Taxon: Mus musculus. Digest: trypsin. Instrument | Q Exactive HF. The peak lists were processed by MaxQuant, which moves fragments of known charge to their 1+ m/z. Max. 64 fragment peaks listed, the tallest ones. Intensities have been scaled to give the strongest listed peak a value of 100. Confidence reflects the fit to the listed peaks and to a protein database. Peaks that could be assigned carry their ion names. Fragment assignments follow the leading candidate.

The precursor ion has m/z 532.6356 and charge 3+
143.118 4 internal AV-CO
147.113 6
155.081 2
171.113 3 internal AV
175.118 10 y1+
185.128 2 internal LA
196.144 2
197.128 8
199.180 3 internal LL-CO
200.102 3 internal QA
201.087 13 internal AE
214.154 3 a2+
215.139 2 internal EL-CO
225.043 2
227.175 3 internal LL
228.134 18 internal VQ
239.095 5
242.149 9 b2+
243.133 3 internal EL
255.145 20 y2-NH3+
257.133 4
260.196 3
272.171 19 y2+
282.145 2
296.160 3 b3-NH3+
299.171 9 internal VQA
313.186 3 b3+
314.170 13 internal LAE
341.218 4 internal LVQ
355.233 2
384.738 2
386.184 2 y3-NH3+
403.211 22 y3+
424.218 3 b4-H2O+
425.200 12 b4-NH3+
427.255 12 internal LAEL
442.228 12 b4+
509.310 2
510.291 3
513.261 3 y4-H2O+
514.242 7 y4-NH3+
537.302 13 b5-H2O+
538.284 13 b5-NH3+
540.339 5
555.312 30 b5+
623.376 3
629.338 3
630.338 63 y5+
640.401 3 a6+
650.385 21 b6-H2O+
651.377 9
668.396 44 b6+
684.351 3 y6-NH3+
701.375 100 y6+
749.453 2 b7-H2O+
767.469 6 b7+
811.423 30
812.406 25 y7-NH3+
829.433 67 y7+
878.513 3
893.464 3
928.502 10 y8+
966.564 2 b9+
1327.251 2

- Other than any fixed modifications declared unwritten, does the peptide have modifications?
  No, nothing to report.

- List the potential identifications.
  QLAELLVQAVQMPR
Certainty: 99%

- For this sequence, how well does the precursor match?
  By calculation the m/z is 532.6361, which means an error of -1.0 ppm.